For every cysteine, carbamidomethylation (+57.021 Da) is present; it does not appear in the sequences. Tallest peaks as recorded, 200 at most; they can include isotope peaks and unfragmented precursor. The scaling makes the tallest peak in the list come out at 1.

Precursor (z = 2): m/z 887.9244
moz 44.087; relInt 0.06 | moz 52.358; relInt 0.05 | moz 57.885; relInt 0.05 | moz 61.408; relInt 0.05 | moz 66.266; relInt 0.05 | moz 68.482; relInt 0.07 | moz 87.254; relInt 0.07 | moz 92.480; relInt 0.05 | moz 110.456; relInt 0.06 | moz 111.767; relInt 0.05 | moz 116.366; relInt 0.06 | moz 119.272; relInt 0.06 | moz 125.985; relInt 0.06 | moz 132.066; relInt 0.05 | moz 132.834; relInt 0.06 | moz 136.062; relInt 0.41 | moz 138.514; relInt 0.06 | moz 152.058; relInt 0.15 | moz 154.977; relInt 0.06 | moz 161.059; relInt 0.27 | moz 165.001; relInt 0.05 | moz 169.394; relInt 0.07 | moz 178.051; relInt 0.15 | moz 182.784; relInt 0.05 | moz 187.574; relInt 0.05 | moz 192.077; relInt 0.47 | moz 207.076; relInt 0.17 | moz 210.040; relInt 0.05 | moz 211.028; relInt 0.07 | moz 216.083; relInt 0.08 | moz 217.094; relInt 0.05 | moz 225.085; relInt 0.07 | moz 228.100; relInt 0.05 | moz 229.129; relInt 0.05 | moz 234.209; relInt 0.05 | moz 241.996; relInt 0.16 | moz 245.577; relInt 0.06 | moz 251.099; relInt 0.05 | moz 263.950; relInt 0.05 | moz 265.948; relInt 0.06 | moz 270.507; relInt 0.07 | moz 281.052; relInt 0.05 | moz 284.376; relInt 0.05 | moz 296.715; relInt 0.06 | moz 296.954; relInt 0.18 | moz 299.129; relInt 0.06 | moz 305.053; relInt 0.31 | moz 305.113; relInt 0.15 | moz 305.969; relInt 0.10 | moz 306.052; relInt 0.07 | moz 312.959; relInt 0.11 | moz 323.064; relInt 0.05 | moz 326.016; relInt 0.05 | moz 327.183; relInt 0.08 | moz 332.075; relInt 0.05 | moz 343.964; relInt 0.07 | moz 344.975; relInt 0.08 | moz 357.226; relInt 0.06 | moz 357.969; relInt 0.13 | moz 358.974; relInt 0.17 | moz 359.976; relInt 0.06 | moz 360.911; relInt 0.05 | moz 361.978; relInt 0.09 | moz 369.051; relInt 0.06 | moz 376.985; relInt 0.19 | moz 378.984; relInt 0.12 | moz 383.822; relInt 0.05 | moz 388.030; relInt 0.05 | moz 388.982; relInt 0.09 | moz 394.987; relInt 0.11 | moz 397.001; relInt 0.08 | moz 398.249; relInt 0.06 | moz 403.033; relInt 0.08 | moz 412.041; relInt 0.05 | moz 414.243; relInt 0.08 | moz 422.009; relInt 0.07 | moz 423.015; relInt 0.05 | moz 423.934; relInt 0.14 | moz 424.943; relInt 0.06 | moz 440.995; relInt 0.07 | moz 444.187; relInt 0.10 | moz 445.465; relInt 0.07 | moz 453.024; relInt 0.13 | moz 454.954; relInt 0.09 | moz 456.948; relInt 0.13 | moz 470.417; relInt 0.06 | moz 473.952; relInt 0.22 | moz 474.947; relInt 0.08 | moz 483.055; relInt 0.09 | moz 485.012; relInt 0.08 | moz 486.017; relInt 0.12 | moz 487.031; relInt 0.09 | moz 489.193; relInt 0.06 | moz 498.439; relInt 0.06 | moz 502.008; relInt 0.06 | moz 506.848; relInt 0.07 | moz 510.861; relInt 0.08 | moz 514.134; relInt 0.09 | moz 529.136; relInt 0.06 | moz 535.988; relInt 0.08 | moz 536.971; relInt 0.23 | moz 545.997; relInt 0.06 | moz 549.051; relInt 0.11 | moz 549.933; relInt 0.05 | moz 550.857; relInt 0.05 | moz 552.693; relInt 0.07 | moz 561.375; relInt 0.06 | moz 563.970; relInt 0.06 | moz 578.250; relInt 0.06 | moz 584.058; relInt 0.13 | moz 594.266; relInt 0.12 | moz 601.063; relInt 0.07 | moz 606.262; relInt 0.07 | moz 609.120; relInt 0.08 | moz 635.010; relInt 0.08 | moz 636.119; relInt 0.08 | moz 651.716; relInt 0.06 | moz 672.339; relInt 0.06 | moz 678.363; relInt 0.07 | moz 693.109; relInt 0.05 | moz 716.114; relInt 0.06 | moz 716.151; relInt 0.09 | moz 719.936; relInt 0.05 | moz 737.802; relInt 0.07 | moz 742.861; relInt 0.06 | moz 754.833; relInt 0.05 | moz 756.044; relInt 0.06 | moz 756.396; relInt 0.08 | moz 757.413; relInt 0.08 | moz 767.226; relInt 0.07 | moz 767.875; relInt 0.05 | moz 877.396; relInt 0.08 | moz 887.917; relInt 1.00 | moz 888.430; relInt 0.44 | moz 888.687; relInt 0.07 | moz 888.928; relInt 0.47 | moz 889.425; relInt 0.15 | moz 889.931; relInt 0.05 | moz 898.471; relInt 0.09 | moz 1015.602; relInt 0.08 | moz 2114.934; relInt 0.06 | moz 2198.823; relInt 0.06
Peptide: SSSASWRDAAPASSAPAR
Match probability: 0.90
Other possibilities: none found
Modifications: none | Chemical formula: C73H115N25O27 | Theoretical neutral mass: 1773.8394 Da | Matched intensity: 12% | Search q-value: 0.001 | Precursor neutral mass: 1773.834 Da
Peak identities: 887.917 (p 2+); 594.266 (b12 2+); 898.471 (y10); 756.396 (y8); 877.396 (b8); 414.243 (y4); 606.262 (b6); 578.250 (a6); 229.129 (y2-NH3)

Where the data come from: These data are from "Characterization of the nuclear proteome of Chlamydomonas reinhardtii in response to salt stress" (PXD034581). This sample is of Chlamydomonas reinhardtii origin. Conditions of this sample: strain: CC-503 cw92 mt+; material: cells; extract: nuclear proteins; medium: TAP medium; time: 24 h. Digestion: trypsin. Acquisition was done on maXis.